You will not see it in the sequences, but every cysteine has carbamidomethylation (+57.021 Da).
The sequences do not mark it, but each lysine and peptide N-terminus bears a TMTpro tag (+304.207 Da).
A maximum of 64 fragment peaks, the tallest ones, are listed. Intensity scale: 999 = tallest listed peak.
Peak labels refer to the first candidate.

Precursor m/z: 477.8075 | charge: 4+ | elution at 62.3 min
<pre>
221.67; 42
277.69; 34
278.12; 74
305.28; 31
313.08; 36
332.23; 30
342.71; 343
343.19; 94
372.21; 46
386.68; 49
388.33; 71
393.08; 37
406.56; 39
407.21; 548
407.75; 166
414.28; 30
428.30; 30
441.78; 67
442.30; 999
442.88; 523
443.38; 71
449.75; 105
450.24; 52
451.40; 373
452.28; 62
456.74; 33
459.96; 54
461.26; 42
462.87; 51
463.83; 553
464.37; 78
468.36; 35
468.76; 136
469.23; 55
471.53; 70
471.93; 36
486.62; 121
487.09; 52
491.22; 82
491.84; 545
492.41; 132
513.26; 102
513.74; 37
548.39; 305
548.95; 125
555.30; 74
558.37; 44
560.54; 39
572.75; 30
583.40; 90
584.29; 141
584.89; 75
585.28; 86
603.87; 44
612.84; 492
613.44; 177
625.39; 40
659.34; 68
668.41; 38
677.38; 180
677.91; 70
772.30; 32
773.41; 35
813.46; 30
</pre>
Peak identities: 451.40: y1, 491.84: y3^2, 548.39: y4^2, 612.84: y5^2, 677.38: y6^2, 442.30: b1, 555.30: b2, 342.71: b3^2, 813.46: b4, 407.21: b4^2, 463.83: b5^2, 513.26: b6^2, 414.28: a1, 452.28: y1+i
Putative IDs: {"HLEELVKK": "99%"}
Mods: only the fixed ones; Chemical formula: C69[13C]21H153N15[15N]6O22; Calculated mass: 1907.2026 Da; Precursor error: -0.9 ppm; Intensity explained: 55%; Bond coverage: 7 of 7; Protein: Probable cytochrome c oxidase subunit 2 (KY5_2141c, A0A291Q615); Taxon: Streptomyces formicae; Neutral mass: 1907.201 Da

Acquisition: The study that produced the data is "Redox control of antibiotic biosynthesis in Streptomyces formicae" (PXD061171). The sample material stems from Streptomyces formicae. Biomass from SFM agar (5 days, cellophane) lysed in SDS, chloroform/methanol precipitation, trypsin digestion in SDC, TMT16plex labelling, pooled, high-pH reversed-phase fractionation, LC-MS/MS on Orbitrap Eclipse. The protein sample was treated with trypsin for digestion. MS instrument: Orbitrap Eclipse | fragmentation: CID. Expect fragment mass errors of up to 0.5 m/z.